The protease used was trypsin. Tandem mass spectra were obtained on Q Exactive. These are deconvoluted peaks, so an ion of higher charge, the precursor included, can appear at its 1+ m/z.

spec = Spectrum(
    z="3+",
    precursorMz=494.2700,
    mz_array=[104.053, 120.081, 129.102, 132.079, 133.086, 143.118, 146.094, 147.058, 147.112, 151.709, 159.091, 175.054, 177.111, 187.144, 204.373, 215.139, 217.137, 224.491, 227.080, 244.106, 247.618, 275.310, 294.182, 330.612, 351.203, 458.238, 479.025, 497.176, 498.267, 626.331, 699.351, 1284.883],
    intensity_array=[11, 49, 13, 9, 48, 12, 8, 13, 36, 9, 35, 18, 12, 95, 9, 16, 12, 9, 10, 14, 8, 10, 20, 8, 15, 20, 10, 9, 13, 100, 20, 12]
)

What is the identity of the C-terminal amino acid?
It is lysine (K).

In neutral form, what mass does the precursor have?
From (m/z − 1.00728) × 3 we get 1479.788 Da.

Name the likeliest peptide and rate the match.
{"TLWGINGLGAFGFK": "almost certain, 99%"}

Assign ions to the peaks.
y1 +K at 147.112 | y2 +F at 294.182 | y3 +G at 351.203 | y4 +F at 498.267 | y6 +GA at 626.331 | b2 +TL at 215.139 | b4 +WG at 458.238 | y1-H2O at 129.102 | a2 at 187.144 | internal WG at 244.106 | immonium F at 120.081 | immonium W at 159.091